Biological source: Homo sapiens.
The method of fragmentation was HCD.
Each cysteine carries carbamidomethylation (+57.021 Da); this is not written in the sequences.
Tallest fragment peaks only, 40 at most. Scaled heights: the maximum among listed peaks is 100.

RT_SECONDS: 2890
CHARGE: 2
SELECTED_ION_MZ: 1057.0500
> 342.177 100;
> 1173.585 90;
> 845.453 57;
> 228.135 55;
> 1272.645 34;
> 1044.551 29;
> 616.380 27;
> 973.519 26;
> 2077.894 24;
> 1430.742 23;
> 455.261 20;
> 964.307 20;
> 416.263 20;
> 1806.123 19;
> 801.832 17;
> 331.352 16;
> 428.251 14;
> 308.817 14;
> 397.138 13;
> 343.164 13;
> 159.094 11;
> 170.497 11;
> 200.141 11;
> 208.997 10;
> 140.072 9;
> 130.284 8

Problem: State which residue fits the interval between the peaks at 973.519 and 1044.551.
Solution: The separation is 71.032, consistent with alanine (A) at residue mass 71.037.

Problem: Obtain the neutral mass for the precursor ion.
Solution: Multiplying (m/z − 1.00728) by 2 gives a neutral mass of 2112.085 Da.

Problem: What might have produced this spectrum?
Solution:
- INNILDGTVEAQGGDSILQR | 99%

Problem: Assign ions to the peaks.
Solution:
ion	m/z
y3	416.263
y5	616.380
y8	845.453
y9	973.519
y10	1044.551
y11	1173.585
y12	1272.645
y14	1430.742
b2	228.135
b3	342.177
b4	455.261
a2	200.141